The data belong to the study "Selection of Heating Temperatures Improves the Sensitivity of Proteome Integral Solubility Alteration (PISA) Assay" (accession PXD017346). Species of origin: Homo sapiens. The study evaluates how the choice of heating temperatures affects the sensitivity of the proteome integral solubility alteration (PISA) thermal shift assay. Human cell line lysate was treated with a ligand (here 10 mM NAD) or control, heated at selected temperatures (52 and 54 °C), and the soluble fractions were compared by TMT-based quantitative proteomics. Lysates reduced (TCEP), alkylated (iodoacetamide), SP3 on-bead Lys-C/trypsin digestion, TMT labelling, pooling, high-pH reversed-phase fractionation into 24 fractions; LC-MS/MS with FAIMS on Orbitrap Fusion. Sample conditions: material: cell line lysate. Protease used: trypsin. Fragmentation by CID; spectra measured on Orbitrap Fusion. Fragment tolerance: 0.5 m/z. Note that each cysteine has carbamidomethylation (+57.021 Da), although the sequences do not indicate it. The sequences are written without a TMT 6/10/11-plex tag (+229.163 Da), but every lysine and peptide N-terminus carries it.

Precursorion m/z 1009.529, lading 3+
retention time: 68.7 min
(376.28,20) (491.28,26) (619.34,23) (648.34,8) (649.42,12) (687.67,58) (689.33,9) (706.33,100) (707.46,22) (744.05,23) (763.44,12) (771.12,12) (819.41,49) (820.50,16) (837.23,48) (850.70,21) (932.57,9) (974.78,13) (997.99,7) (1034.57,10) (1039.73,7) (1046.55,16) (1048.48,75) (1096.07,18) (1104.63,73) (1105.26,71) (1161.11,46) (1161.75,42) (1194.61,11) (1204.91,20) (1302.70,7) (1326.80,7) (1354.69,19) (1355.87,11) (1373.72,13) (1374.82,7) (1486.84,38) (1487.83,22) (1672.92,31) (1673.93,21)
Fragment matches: 376.28: y1; 491.28: y2; 619.34: y3; 706.33: y4; 819.41: y5; 932.57: y6; 1194.61: y8; 1354.69: y9; 771.12: y10++; 648.34: b4; 763.44: b5; 1046.55: b8; 1302.70: b10; 1373.72: b11; 687.67: b11++; 1486.84: b12; 744.05: b12++; 1672.92: b13; 837.23: b13++; 974.78: b15++; 1048.48: b16++; 1104.63: b17++; 1161.11: b18++; 1204.91: b19++; 689.33: y4-NH3; 707.46: y4 isotope; 820.50: y5 isotope; 1355.87: y9 isotope; 1374.82: b11 isotope; 1487.83: b12 isotope; 1673.93: b13 isotope
Leading candidate: AFTVDSPVQQALWCDFIISQDK
Estimated confidence: 99%
Molecular formula: C132[13C]8H214N30[15N]2O40S | Calculated monoisotopic mass: 3025.5625 Da | Share of listed intensity explained: 81% | Protein match: Anaphase-promoting complex subunit 1 (ANAPC1, Q9H1A4) | Location: 116-137 | Organism: Homo sapiens | Measured neutral mass: 3025.565 Da | Order not fixed by the main ion series: A1-V4, S6-V8